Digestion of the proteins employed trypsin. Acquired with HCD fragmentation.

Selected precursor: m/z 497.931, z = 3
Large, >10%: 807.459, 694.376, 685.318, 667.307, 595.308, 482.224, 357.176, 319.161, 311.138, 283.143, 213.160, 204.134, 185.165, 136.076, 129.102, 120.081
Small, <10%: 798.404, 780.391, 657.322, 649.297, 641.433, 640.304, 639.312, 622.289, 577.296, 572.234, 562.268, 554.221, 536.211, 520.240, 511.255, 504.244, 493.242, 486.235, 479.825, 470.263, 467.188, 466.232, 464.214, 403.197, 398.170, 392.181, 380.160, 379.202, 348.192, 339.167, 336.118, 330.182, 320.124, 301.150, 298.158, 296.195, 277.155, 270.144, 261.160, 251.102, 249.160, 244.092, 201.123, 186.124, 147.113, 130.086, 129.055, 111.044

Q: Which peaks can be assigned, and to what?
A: y1 (147.113) | y2 (204.134) | y3 (319.161) | y4 (482.224) | y5 (595.308) | y5²⁺ (298.158) | y6 (694.376) | y7 (807.459) | b2 (311.138) | b3 (398.170) | b5 (572.234) | b6 (685.318) | b7 (798.404) | y1-H2O (129.102) | y1-NH3 (130.086) | y2-H2O (186.124) | y3-H2O (301.150) | y4-H2O (464.214) | y5-H2O (577.296) | b3-H2O (380.160) | b4-H2O (467.188) | b5-H2O (554.221) | b6-H2O (667.307) | b7-H2O (780.391) | a2 (283.143) | a6 (657.322) | LV-CO internal (185.165) | SL internal (201.123) | LV internal (213.160) | IY-CO internal (249.160) | YS internal (251.102) | IY internal (277.155) | YDG internal (336.118) | IYD internal (392.181) | imm F (120.081) | imm Y (136.076)

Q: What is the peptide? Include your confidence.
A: FYSSSLLVIYDGK (confidence 0.99)

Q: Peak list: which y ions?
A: y1, y2, y3, y4, y5, y6 and y7.

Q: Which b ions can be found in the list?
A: b2, b3, b5, b6 and b7.